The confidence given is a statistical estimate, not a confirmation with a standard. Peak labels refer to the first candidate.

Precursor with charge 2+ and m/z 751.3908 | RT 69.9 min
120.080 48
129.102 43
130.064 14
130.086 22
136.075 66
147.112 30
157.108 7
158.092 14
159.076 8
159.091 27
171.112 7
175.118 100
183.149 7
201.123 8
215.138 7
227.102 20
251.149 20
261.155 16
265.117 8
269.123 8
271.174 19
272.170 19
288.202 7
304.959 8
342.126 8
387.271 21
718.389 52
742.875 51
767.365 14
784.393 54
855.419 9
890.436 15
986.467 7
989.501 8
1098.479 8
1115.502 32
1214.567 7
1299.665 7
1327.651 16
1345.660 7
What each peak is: {"175.118": "y1", "784.393": "b7", "718.389": "y6", "742.875": "prec-NH3²⁺", "1115.502": "b10", "387.271": "y3", "271.174": "y2-NH3", "1327.651": "b12", "890.436": "y8", "767.365": "b7-NH3", "158.092": "y1-NH3", "855.419": "b8", "989.501": "y9", "269.123": "b2-NH3", "1098.479": "b10-NH3", "157.108": "y1-H2O", "986.467": "b9", "1299.665": "a12", "288.202": "y2", "1214.567": "b11", "1345.660": "y12"}
Leading candidate: RENIVGDAMEVLR (confidence 0.99)
Calculated mass: 1500.7719 Da; Matched intensity: 55%; Backbone bonds with an ion: 9 of 12; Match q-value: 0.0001; From protein: Probable E3 ubiquitin-protein ligase HERC4 (Herc4, Q6PAV2); Protein positions: 715-727; Species: Mus musculus; Measured neutral mass: 1500.767 Da; Residues whose order the peaks leave open: E2-I4, G6-D7

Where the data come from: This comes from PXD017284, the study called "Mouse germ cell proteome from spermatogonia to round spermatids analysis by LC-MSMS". Species: Mus musculus. Experimental condition: material: male germ cells; fraction: fraction 2. Protease used: trypsin. The instrument in this experiment was Q Exactive HF; ions were fragmented by HCD.